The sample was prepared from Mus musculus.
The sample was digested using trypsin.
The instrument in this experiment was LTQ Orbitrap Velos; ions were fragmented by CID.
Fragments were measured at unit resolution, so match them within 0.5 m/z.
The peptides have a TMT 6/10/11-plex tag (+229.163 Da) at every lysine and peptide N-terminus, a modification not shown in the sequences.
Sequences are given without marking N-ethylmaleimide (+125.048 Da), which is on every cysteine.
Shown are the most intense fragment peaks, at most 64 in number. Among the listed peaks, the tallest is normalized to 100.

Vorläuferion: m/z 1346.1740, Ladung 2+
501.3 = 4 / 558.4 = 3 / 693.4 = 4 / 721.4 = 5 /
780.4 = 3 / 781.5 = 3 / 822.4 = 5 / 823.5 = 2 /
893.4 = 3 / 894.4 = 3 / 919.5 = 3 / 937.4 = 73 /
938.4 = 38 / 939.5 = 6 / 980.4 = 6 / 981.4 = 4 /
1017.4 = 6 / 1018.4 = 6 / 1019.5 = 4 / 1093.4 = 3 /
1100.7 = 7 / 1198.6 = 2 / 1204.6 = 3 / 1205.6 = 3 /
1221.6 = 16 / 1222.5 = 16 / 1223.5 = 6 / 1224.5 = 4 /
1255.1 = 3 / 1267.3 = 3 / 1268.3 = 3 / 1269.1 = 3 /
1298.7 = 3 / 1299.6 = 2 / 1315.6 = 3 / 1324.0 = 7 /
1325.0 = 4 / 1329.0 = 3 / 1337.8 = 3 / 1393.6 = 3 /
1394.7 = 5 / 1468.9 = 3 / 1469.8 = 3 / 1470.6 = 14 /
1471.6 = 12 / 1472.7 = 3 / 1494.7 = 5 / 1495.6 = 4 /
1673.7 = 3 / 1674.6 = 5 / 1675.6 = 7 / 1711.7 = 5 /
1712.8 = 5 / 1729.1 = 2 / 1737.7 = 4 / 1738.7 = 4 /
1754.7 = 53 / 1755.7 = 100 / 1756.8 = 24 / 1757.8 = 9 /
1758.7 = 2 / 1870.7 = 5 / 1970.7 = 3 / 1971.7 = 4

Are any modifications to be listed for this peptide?
The answer is no.

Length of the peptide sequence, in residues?
22 residues in total.

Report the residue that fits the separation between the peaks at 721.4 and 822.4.
The gap is 101.0, which matches threonine (T), residue mass 101.0.

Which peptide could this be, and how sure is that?
AVTGYTDPYTGDQISLFQAMQR, probability 99%

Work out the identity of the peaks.
501.3 (b3), 558.4 (b4), 693.4 (a5), 721.4 (b5), 780.4 (y6), 822.4 (b6), 823.5 (b6 iso1), 893.4 (y7), 919.5 (b7-H2O), 937.4 (b7), 938.4 (b7 iso1), 980.4 (y8), 981.4 (y8 iso1), 1093.4 (y9), 1204.6 (y10-NH3), 1221.6 (y10), 1222.5 (y10 iso1), 1298.7 (b10), 1299.6 (b10 iso1), 1393.6 (y12), 1470.6 (b12), 1471.6 (b12 iso1), 1494.7 (y13), 1495.6 (y13 iso1), 1711.7 (b14), 1712.8 (b14 iso1), 1737.7 (y15-NH3), 1738.7 (y15-NH3 iso1), 1754.7 (y15)

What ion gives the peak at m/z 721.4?
Ion: b5. m/z: 721.4. Corresponds to the first 5 residues (AVTGY), charge 1+.

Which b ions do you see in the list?
b3, b4, b5, b6, b7, b10, b12 and b14.

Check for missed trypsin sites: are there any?
None present.

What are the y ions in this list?
y6, y7, y8, y9, y10, y12, y13 and y15.